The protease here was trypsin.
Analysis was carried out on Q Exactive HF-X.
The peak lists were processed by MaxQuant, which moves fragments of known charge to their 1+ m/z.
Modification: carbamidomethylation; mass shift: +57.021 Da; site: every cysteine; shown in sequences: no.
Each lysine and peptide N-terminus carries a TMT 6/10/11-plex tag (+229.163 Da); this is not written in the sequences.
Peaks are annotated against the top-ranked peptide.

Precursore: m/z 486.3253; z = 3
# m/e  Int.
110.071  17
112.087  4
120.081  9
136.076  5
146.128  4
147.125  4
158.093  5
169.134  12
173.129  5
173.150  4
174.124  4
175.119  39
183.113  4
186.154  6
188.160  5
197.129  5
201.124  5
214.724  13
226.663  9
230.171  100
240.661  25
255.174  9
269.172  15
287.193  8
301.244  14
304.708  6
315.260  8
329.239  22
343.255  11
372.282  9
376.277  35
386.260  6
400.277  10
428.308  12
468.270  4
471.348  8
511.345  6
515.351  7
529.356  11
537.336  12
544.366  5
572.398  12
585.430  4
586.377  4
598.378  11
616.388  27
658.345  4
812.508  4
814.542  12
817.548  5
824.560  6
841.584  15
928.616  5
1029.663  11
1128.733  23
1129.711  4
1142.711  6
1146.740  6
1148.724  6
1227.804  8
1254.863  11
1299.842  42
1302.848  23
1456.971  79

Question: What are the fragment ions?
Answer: 112.087 [imm. R-NH3], 158.093 [y1-NH3], 175.119 [y1], 230.171 [whole tag], 301.244 [a1], 329.239 [b1], 428.308 [b2], 511.345 [b3-H2O], 515.351 [y2-NH3], 529.356 [b3], 598.378 [b4-H2O], 616.388 [b4], 812.508 [b6], 824.560 [y5-NH3], 841.584 [y5], 928.616 [y6], 1029.663 [y7], 1128.733 [y8], 1456.971 [prec]

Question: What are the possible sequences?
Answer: VVTSPVLKR
Estimated probability: 99%
Also possible: none close

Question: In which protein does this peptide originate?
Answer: DNA repair-scaffolding protein (SPIDR, Q14159), residues 823 to 831.

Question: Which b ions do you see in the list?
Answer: b1, b2, b3, b4 and b6.